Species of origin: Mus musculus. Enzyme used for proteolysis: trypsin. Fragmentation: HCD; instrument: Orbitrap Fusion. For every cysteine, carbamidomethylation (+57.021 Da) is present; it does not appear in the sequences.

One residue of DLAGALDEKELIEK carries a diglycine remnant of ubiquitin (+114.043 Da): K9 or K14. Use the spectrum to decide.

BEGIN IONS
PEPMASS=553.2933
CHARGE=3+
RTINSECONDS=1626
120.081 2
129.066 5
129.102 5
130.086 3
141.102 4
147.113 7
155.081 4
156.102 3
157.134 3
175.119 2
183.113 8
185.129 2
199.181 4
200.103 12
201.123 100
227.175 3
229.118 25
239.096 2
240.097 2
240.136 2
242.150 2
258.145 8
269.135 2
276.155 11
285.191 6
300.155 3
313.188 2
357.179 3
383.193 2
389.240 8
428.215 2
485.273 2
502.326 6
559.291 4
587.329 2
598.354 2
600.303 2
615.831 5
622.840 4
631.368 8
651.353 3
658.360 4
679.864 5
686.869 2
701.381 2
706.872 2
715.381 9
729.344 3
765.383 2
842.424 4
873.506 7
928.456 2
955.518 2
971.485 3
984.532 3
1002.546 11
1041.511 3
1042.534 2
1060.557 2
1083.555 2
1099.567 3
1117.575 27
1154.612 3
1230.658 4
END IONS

The site is K9: DLAGALDEK[+114.0429]ELIEK. When tested against y2 at 276.155, y3 at 389.240 and y5 at 631.368, the placement at K9 holds and the placement at K14 does not.

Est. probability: 99%
Fragment ions:
mz,ion
147.113,y1
276.155,y2
389.240,y3
502.326,y4
631.368,y5
873.506,y6
1002.546,y7
1117.575,y8
559.291,y8(2+)
1230.658,y9
615.831,y9(2+)
651.353,y10(2+)
679.864,y11(2+)
715.381,y12(2+)
229.118,b2
300.155,b3
357.179,b4
428.215,b5
129.102,y1-H2O
130.086,y1-NH3
258.145,y2-H2O
984.532,y7-H2O
1099.567,y8-H2O
706.872,y12-NH3(2+)
201.123,a2
129.066,AG internal
157.134,LA-CO internal
185.129,LA internal
199.181,LI-CO internal
200.103,AGA internal
227.175,LI internal
242.150,LAG internal
313.188,LAGA internal
485.273,K[+114.0429]EL internal
598.354,K[+114.0429]ELI internal
600.303,LDEK[+114.0429] internal